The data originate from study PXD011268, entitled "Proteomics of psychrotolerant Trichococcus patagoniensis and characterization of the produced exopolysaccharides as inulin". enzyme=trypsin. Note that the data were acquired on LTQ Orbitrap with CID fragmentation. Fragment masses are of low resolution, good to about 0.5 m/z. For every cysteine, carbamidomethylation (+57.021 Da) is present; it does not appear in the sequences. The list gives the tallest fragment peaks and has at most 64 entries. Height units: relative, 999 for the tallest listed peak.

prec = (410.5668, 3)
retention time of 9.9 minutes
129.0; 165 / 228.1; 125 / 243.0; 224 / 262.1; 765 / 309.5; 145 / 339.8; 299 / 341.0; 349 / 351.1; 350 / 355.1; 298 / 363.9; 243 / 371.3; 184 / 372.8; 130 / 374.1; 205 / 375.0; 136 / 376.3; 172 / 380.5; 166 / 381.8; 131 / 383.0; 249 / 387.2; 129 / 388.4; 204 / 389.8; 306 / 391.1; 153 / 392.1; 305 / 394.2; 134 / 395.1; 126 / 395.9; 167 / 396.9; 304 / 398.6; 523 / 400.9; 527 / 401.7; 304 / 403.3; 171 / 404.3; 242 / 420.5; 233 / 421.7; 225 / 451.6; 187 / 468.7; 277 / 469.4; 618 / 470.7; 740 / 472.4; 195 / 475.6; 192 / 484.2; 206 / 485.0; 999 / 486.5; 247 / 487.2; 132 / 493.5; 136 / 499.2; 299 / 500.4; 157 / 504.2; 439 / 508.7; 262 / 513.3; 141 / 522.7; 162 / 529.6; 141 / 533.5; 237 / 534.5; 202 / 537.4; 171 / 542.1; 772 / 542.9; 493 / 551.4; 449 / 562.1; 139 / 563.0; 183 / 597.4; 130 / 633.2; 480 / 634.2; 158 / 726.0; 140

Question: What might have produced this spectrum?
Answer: RAIQKEIEDK, 99%

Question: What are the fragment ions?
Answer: 129.0 = a1+ or y1-H2O+, 228.1 = b2+, 262.1 = y2+, 341.0 = b3+, 363.9 = b6++, 374.1 = y3-NH3+, 391.1 = y3+, 420.5 = b7++, 469.4 = b4+, 485.0 = b8++, 487.2 = y4-NH3+, 504.2 = y4+, 537.4 = y9++, 542.1 = b9++, 597.4 = b5+, 633.2 = y5+, 634.2 = y5+ iso1

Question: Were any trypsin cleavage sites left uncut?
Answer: The number of missed sites is 2: after R1 and K5.